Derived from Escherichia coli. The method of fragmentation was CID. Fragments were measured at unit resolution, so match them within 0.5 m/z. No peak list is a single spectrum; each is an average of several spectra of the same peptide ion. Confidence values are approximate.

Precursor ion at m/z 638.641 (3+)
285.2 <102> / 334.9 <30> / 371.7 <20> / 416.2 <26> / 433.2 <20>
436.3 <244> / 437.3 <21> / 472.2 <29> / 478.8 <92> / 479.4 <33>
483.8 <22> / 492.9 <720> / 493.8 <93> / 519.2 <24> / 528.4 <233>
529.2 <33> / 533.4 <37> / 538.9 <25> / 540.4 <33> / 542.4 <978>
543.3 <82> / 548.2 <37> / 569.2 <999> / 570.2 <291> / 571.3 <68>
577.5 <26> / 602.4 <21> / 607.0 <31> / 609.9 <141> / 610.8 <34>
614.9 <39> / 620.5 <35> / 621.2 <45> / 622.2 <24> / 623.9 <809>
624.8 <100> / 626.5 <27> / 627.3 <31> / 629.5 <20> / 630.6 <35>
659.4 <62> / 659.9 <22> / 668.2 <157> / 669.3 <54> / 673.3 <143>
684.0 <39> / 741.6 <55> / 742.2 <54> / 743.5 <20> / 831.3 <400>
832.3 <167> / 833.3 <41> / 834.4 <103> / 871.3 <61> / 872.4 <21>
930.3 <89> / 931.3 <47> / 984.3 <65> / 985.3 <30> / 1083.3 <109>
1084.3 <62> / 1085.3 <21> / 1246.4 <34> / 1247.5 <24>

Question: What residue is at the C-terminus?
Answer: Residue: arginine (R).

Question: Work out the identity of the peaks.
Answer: 472.2 -> y3, 569.2 -> y4, 285.2 -> y4^2, 668.2 -> y5, 831.3 -> y6, 930.3 -> y7, 433.2 -> b4, 548.2 -> b5, 742.2 -> b7, 371.7 -> b7^2, 871.3 -> b8, 436.3 -> b8^2, 984.3 -> b9, 492.9 -> b9^2, 1083.3 -> b10, 542.4 -> b10^2, 1246.4 -> b11, 623.9 -> b11^2, 673.3 -> b12^2, 570.2 -> y4+i, 669.3 -> y5+i, 832.3 -> y6+i, 872.4 -> b8+i, 931.3 -> y7+i, 985.3 -> b9+i, 1084.3 -> b10+i, 1247.5 -> b11+i

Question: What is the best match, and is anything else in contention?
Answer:
1. Q(pyro)LAHDGHELVYVPC(cam)HR (99%)

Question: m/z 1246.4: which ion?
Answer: What appears at m/z 1246.4 is b11, namely the first 11 residues (QLAHDGHELVY), charge 1+.